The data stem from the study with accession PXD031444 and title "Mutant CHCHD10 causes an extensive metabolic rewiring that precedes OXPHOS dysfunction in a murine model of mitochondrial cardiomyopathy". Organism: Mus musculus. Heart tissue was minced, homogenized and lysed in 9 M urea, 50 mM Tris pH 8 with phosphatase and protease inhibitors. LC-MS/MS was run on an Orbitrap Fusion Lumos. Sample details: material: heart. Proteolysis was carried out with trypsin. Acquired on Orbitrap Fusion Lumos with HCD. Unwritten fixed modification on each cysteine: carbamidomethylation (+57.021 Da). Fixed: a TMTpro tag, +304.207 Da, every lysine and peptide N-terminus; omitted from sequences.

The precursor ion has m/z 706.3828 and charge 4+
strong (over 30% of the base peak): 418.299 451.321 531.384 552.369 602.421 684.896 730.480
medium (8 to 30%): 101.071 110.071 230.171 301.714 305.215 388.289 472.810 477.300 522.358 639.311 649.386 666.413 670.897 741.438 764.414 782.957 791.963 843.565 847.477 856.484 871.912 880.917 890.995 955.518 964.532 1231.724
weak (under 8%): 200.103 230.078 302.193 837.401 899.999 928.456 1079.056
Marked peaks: 451.321 y1 | 552.369 y2 | 666.413 y3 | 418.299 b1 | 531.384 b2 | 602.421 b3 | 730.480 b4 | 843.565 b5 | 1231.724 b9 | 684.896 b10(2+) | 741.438 b11(2+) | 791.963 b12(2+) | 856.484 b13(2+) | 899.999 b14(2+) | 1079.056 b17(2+) | 649.386 y3-NH3 | 764.414 y4-NH3 | 782.957 b12-H2O(2+) | 847.477 b13-H2O(2+) | 890.995 b14-H2O(2+) | 955.518 b15-H2O(2+) | 200.103 internal AQ | 230.078 internal ND | 101.071 Imm-Q | 110.071 Imm-H | 305.215 tag ion
Ranked matches: {"ILAQITGTEHLTESENDNTK": "very strong, 99%"}
Calculated monoisotopic mass: 2821.4955 Da | Share of listed intensity explained: 80% | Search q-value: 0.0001 | Neutral mass: 2821.502 Da